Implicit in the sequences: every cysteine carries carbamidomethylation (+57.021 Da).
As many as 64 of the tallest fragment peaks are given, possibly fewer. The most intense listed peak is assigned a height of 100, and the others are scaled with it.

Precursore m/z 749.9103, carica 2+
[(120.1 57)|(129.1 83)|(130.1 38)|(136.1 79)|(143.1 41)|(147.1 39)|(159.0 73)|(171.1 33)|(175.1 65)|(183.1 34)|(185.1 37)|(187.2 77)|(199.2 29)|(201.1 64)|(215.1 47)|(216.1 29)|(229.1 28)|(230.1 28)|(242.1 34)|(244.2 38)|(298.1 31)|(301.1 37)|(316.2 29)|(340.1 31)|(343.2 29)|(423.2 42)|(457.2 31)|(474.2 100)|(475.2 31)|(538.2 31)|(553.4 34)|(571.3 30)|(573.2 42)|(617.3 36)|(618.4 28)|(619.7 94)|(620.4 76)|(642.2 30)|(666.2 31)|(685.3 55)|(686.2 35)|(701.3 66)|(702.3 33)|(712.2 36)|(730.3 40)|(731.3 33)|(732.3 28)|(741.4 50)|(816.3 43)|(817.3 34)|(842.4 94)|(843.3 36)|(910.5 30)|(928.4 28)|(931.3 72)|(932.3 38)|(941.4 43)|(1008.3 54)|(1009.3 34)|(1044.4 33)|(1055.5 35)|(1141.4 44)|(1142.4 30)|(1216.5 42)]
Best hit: DLNTNVTVLEVGPK
Estimated confidence: highly likely, 90%
Molecular formula: C65H111N17O23
Error: +1.4 ppm
Intensity explained: 22%
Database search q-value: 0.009
Organism: Exaiptasia diaphana
Observed mass: 1497.806 Da
Order not shown by the fragments: D1-L2, L9-V11
Peaks accounted for:
[(120.1 57) n/a|(129.1 83) y1-18|(130.1 38) n/a|(136.1 79) n/a|(143.1 41) n/a|(147.1 39) y1|(159.0 73) n/a|(171.1 33) n/a|(175.1 65) n/a|(183.1 34) n/a|(185.1 37) n/a|(187.2 77) n/a|(199.2 29) n/a|(201.1 64) a2|(215.1 47) n/a|(216.1 29) n/a|(229.1 28) b2|(230.1 28) n/a|(242.1 34) n/a|(244.2 38) y2|(298.1 31) n/a|(301.1 37) y3|(316.2 29) n/a|(340.1 31) n/a|(343.2 29) b3|(423.2 42) n/a|(457.2 31) n/a|(474.2 100) n/a|(475.2 31) n/a|(538.2 31) n/a|(553.4 34) n/a|(571.3 30) n/a|(573.2 42) n/a|(617.3 36) n/a|(618.4 28) n/a|(619.7 94) n/a|(620.4 76) n/a|(642.2 30) y6|(666.2 31) n/a|(685.3 55) n/a|(686.2 35) n/a|(701.3 66) n/a|(702.3 33) n/a|(712.2 36) n/a|(730.3 40) n/a|(731.3 33) n/a|(732.3 28) n/a|(741.4 50) y7|(816.3 43) n/a|(817.3 34) n/a|(842.4 94) y8|(843.3 36) y8 isotope|(910.5 30) n/a|(928.4 28) n/a|(931.3 72) n/a|(932.3 38) n/a|(941.4 43) y9|(1008.3 54) n/a|(1009.3 34) n/a|(1044.4 33) n/a|(1055.5 35) y10|(1141.4 44) n/a|(1142.4 30) n/a|(1216.5 42) n/a]

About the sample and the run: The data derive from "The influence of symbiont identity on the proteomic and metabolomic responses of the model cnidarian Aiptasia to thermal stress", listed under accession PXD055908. Biological source: Exaiptasia diaphana. Conditions of this sample: material: host tissue fraction (symbionts removed). Protease: trypsin. Fragmentation by HCD; spectra measured on Orbitrap Fusion Lumos. The fragment scans are low resolution (about ±0.5 m/z).